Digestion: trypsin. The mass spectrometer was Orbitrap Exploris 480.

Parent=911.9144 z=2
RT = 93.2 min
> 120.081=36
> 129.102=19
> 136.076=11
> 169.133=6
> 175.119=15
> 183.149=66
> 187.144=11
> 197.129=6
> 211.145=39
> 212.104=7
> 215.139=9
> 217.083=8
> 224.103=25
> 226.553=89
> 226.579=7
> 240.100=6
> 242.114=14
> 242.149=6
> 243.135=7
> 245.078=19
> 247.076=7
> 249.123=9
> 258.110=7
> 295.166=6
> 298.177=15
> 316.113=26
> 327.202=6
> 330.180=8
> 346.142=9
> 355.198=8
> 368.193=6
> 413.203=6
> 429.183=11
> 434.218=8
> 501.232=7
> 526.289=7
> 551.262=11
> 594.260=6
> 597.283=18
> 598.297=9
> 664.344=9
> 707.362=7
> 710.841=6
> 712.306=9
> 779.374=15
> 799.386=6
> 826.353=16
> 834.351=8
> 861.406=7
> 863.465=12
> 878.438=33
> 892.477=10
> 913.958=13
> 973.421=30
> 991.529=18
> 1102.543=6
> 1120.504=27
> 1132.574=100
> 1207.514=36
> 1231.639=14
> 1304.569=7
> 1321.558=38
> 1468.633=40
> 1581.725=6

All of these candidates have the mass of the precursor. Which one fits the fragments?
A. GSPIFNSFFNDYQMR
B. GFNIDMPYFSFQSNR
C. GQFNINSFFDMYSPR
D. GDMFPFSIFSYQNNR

Final answer: A, GSPIFNSFFNDYQMR.

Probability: 99%
Explained peaks: 1468.633: y11, 1321.558: y10, 120.081: Imm-F, 1207.514: y9, 973.421: y7, 224.103: b3-H2O, 597.283: y4, 826.353: y6, 175.119: y1, 298.177: int(SPI), 242.114: b3, 136.076: Imm-Y, 598.297: b6-H2O, 712.306: y5, 355.198: b4, 434.218: y3, 1581.725: y12, 327.202: a4